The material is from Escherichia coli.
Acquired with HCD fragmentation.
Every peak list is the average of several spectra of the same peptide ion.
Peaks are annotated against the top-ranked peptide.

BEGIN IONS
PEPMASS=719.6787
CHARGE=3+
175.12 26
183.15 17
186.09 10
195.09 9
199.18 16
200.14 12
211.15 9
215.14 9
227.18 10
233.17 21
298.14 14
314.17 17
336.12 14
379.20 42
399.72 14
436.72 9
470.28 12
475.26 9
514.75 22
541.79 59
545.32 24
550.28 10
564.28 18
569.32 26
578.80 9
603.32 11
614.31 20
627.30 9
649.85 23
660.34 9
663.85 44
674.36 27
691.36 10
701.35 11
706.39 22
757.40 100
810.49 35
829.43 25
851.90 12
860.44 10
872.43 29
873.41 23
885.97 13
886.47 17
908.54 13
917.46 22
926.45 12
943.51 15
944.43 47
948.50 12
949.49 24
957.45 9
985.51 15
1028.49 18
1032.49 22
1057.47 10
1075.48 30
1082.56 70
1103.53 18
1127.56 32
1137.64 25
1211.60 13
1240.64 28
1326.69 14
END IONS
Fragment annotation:
* 175.12 = y(1)
* 545.32 = y(5)
* 757.40 = y(7)
* 379.20 = y(7)++
* 872.43 = y(8)
* 436.72 = y(8)++
* 985.51 = y(9)
* 1082.56 = y(10)
* 541.79 = y(10)++
* 851.90 = y(16)++
* 944.43 = b(9)
* 1075.48 = b(10)
* 1057.47 = b(10)-H2O
* 233.17 = a(2)
* 183.15 = PL-CO internal
* 195.09 = GH internal
* 211.15 = PL internal
Candidate: FIGHTMADAMPLDPDKNGAR
Estimated confidence: 99%
Intensity explained: 40%